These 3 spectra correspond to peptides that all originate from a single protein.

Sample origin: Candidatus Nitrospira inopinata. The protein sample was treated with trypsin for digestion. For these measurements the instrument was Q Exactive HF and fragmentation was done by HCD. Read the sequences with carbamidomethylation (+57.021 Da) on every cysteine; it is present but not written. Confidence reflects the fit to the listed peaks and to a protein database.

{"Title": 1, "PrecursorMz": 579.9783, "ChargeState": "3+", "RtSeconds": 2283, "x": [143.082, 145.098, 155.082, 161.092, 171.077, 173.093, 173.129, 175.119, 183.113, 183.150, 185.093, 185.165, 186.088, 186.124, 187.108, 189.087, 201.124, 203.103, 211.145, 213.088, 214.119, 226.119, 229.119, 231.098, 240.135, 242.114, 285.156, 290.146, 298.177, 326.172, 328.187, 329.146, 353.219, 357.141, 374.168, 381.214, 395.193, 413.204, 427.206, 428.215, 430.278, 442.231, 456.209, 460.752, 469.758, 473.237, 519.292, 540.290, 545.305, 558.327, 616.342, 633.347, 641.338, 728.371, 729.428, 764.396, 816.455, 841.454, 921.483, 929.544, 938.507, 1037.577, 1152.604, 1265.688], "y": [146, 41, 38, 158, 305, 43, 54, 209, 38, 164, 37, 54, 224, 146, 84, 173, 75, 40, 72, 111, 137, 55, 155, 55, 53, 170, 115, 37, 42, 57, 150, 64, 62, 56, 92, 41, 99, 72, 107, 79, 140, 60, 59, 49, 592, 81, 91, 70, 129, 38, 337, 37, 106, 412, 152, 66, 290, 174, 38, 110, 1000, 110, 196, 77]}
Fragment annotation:
175.119 y1 +R
290.146 y2 +D
427.206 y3 +H
540.290 y4 +L
641.338 y5 +T
728.371 y6 +S
841.454 y7 +L
938.507 y8 +P
469.758 y8++
1037.577 y9 +V
519.292 y9++
1152.604 y10 +D
1265.688 y11 +I
633.347 y11++
189.087 b2 +ST
374.168 b4 +AN
473.237 b5 +V
921.483 y8-NH3
460.752 y8-H2O++
171.077 b2-H2O
242.114 b3-H2O
357.141 b4-NH3
456.209 b5-NH3
161.092 a2
145.098 int. TA-CO
155.082 int. TA-H2O
173.093 int. TA
173.129 int. LS-CO
183.113 int. LS-H2O
183.150 int. PL-CO
186.088 int. AN
186.124 int. NV-CO
201.124 int. LS
211.145 int. PL
214.119 int. NV
229.119 int. ID
285.156 int. ANV
298.177 int. PLS
328.187 int. VID
442.231 int. NVID
Matches:
* STANVIDVPLSTLHDR, very strong, 99%

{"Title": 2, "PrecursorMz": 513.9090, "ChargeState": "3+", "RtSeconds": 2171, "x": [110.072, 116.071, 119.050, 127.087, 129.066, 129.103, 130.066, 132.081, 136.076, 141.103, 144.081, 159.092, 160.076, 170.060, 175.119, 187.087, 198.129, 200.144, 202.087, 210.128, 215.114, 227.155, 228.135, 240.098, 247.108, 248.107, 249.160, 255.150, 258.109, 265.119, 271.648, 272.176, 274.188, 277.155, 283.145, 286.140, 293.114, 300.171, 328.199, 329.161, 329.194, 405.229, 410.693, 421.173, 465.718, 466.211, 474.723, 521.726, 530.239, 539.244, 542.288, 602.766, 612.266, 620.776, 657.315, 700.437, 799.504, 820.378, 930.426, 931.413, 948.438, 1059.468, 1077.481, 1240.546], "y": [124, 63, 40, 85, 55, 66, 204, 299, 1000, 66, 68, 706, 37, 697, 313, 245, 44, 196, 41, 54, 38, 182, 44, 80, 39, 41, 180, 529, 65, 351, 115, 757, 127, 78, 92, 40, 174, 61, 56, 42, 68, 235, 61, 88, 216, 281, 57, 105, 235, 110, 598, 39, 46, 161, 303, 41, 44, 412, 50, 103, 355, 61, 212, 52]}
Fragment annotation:
175.119 y1 +R
274.188 y2 +V
405.229 y3 +M
542.288 y4 +H
271.648 y4++
657.315 y5 +D
329.161 y5++
820.378 y6 +Y
410.693 y6++
948.438 y7 +Q
474.723 y7++
1077.481 y8 +E
539.244 y8++
1240.546 y9 +Y
620.776 y9++
300.171 b2 +WI
930.426 y7-H2O
931.413 y7-NH3
465.718 y7-H2O++
466.211 y7-NH3++
1059.468 y8-H2O
530.239 y8-H2O++
612.266 y9-NH3++
272.176 a2
240.098 int. EQ-H2O
249.160 int. IY-CO
258.109 int. EQ
265.119 int. YE-CO
277.155 int. IY
293.114 int. YE
421.173 int. YEQ
110.072 imm H
136.076 imm Y
159.092 imm W
Matches:
* WIYEQYDHMVR, very strong, 99%

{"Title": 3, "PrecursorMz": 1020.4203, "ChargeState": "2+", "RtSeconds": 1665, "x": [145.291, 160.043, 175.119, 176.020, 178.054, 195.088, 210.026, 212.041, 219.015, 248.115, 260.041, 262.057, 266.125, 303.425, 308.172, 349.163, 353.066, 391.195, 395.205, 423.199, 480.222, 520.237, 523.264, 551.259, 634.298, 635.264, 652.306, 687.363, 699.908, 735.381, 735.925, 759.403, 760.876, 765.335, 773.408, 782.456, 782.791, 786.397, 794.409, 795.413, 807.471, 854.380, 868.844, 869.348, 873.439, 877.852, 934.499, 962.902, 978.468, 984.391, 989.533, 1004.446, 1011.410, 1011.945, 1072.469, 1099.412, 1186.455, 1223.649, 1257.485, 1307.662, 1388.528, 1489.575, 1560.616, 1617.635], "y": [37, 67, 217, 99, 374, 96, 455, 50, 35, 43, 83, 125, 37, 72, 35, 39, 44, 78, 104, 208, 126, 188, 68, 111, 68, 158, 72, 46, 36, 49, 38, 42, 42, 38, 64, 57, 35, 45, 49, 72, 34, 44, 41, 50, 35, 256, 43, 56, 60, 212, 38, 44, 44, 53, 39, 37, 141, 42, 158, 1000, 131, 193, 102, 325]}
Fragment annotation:
175.119 y1 +R
391.195 y3 +SE
520.237 y4 +E
635.264 y5 +D
984.391 y8 +SFD
1099.412 y9 +D
1186.455 y10 +S
1257.485 y11 +A
1388.528 y12 +M
1489.575 y13 +T
1560.616 y14 +A
1617.635 y15 +G
877.852 y16++ +H
962.902 y18++ +GI
423.199 b4
480.222 b5 +G
551.259 b6 +A
652.306 b7 +T
854.380 b9 +MA
868.844 b17++
634.298 b7-H2O
765.335 b8-H2O
395.205 a4
523.264 a6
1011.410 precursor-H2O++
195.088 int. HG
266.125 int. HGA
308.172 int. GIH
869.348 b17++ isotope
Matches:
* DGIHGATMASDSFDDESER, very strong, 99%

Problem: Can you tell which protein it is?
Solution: Phosphoribosylformylglycinamidine synthase subunit PurL (purL, A0A0S4KUH1).

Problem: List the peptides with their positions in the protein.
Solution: DGIHGATMASDSFDDESER (212-230), WIYEQYDHMVR (417-427), STANVIDVPLSTLHDR (718-733).

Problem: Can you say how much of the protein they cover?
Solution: Of the 745 residues in the protein, the peptides cover 46, or 6%.